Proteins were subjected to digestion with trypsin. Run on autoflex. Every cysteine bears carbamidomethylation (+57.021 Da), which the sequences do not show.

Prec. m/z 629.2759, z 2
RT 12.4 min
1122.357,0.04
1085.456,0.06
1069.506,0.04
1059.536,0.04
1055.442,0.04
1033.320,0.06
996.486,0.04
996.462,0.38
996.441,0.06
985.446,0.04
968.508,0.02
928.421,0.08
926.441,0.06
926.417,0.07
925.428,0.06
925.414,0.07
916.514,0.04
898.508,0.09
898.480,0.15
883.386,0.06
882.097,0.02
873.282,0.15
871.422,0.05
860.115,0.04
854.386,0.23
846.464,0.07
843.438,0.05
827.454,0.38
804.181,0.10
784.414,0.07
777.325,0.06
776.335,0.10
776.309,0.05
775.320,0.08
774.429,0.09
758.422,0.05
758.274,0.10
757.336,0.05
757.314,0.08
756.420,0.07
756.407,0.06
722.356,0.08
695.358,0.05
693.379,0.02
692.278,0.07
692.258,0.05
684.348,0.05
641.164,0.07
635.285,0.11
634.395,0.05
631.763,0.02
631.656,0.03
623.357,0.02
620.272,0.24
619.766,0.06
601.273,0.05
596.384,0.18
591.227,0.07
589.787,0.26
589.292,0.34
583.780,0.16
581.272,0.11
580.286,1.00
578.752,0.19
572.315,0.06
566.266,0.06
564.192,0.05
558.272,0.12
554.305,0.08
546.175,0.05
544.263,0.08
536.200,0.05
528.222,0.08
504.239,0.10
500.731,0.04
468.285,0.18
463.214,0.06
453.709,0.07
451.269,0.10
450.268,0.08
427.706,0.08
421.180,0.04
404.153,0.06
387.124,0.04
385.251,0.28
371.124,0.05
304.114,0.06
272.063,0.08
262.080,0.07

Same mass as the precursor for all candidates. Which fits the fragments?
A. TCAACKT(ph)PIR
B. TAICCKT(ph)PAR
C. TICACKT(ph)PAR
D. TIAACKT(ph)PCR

Answer: A
How many b and y ions does each candidate match? 11 for A, 2 for B, 2 for C and 1 for D.

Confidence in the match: 99%
Ion assignments: 580.286 (prec-H3PO4++), 827.454 (y7-H3PO4), 996.462 (y8), 385.251 (y3), 620.272 (prec-H2O++), 854.386 (y6), 578.752 (y9++), 468.285 (y4-H3PO4), 596.384 (y5-H3PO4), 898.480 (y8-H3PO4), 873.282 (b7), 427.706 (y6++), 775.320 (b7-H3PO4), 262.080 (b2), 756.420 (y6-H3PO4), 692.278 (b6), 566.266 (y4), 925.428 (y7), 404.153 (b4), 463.214 (y7++), 546.175 (b5-H2O), 564.192 (b5), 985.446 (b9-H3PO4)